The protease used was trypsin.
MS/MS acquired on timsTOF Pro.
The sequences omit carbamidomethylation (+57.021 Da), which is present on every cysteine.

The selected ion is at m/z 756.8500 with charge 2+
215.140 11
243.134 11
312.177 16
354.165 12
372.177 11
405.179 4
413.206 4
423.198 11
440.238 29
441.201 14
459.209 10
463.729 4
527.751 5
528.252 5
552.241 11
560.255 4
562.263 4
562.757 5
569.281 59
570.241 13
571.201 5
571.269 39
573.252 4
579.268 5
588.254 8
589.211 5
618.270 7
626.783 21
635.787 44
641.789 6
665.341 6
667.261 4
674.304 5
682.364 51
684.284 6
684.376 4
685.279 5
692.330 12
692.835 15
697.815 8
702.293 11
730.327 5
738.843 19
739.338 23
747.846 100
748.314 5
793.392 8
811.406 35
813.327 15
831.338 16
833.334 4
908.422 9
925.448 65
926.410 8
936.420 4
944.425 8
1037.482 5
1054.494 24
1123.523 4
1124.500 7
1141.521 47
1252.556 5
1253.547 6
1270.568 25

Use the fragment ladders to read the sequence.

At charge 2+, a precursor m/z of 756.8500 gives a neutral mass of 1511.685 Da.

y ions, from the C-terminus, starting at water plus a proton (19.018):
y2 312.177: +293.159 = a gap that may be H + R (this step gives no order)
y3 440.238: +128.061 = Q
y4 569.281: +129.043 = E
y5 682.364: +113.083 = L/I
y6 811.406: +129.042 = E
y7 925.448: +114.042 = N
y8 1054.494: +129.046 = E
y9 1141.521: +87.027 = S
y10 1270.568: +129.047 = E
Taking the last y ion from MH+ leaves 242.12 = a gap that may be E + L/I, or K + N (this step gives no order)

b fragments, read from the N-terminus, starting with one proton (1.007):
b2 243.134: +242.127 = a gap that may be E + L/I, or K + N (this step gives no order)
b3 372.177: +129.043 = E
b4 459.209: +87.032 = S
b5 588.254: +129.045 = E
b6 702.293: +114.039 = N
b7 831.338: +129.045 = E
b8 944.425: +113.087 = L/I

So far the sequence reads [gap 242.127]ESENELEQ[gap 293.159], with masses in place of the unread parts. L is written for L/I.

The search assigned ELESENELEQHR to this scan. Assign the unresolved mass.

242.127 = EL (calculated 242.127)
293.159 = HR (calculated 293.160)
Its calculated mass is 1511.685 Da, and the precursor gives 1511.685.

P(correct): 99%
What each peak is: {"y2": 312.177, "y3": 440.238, "y4": 569.281, "y5": 682.364, "y6": 811.406, "y7": 925.448, "y8": 1054.494, "y8^2": 527.751, "y9": 1141.521, "y9^2": 571.269, "y10": 1270.568, "y10^2": 635.787, "y11^2": 692.330, "b2": 243.134, "b3": 372.177, "b4": 459.209, "b5": 588.254, "b6": 702.293, "b7": 831.338, "b8": 944.425, "y5-17": 665.341, "y6-18": 793.392, "y7-17": 908.422, "y9-18": 1123.523, "y9-17": 1124.500, "y9-18^2": 562.263, "y9-17^2": 562.757, "y10-18": 1252.556, "y10-17": 1253.547, "y10-18^2": 626.783, "b3-18": 354.165, "b4-18": 441.201, "b5-18": 570.241, "b6-18": 684.284, "b7-18": 813.327, "b8-18": 926.410, "a2": 215.140, "a5": 560.255, "a6": 674.304, "precursor-18^2": 747.846, "y8^2+i": 528.252, "y11^2+i": 692.835}